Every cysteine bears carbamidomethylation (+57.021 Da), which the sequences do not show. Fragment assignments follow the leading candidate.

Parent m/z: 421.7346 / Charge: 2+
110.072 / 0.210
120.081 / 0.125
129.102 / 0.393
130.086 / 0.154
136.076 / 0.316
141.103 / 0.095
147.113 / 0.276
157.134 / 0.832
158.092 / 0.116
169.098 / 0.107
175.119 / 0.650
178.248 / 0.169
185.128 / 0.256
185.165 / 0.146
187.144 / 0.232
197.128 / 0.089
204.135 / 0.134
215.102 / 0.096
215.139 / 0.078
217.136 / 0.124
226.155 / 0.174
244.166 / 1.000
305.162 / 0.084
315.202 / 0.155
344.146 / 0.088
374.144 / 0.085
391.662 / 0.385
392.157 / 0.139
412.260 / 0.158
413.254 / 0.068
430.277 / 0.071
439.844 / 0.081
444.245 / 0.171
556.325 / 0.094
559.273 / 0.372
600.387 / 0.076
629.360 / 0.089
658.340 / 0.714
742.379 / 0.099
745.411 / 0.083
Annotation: 147.113 -> y1, 244.166 -> y2, 315.202 -> y3, 444.245 -> y4, 559.273 -> y5, 658.340 -> y6, 185.128 -> b2, 129.102 -> y1-H2O, 130.086 -> y1-NH3, 226.155 -> y2-H2O, 157.134 -> a2, 141.103 -> int AP-CO, 169.098 -> int AP, 215.102 -> int VD, 344.146 -> int VDE
Peptide candidates:
  ALVDEAPK: 99%
Modifications: none
Calculated monoisotopic mass: 841.4545 Da
Precursor mass error: +0.1 ppm
Intensity explained: 56%
Bonds covered: 6 of 7
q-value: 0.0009
Observed mass: 841.455 Da
Order taken from the database: A1-L2

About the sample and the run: Sample origin: Moorella thermoacetica ATCC 39073. The digest was prepared with trypsin. Peptides were fragmented with HCD and the spectra were recorded on Orbitrap Fusion Lumos.